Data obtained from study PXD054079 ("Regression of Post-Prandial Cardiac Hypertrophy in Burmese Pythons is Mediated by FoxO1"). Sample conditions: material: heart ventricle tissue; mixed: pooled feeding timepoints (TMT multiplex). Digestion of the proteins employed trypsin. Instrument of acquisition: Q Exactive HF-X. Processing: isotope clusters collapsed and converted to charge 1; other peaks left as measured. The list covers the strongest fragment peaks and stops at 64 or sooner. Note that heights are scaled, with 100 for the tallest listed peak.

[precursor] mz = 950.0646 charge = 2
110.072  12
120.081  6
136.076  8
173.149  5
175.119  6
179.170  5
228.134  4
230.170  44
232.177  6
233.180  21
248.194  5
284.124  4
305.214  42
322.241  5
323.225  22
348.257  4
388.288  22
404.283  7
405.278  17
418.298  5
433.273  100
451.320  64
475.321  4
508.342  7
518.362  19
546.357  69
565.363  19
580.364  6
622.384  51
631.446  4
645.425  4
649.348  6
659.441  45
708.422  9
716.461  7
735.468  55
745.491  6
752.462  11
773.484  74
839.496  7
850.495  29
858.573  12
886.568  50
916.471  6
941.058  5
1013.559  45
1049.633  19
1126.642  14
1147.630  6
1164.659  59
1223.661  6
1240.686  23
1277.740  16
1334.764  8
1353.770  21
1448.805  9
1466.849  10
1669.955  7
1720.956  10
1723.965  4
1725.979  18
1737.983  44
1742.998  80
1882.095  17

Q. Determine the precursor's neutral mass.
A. The value is 1898.115 Da, the product of (m/z − 1.00728) and 2.

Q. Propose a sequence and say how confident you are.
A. [TMTpro]-QILNIYDLGNK[TMTpro] (99%)

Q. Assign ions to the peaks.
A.
451.320	y1
565.363	y2
622.384	y3
735.468	y4
850.495	y5
1013.559	y6
1126.642	y7
1240.686	y8
1353.770	y9
1466.849	y10
433.273	b1
546.357	b2
659.441	b3
773.484	b4
886.568	b5
1049.633	b6
1164.659	b7
1277.740	b8
1334.764	b9
1448.805	b10
1223.661	y8-NH3
1147.630	b7-NH3
405.278	a1
518.362	a2
631.446	a3
745.491	a4
858.573	a5
941.058	p-H2O^2
228.134	internal LN
136.076	Imm-Y
305.214	tag ion

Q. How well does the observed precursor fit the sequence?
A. m/z calculated: 950.0634. Resulting error: +1.3 ppm.

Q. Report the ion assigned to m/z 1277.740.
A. The annotation at m/z 1277.740 is b8, which stands for the first 8 residues (QILNIYDL), charge 1+.

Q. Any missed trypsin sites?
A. None were missed.

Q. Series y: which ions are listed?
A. y1, y2, y3, y4, y5, y6, y7, y8, y9 and y10.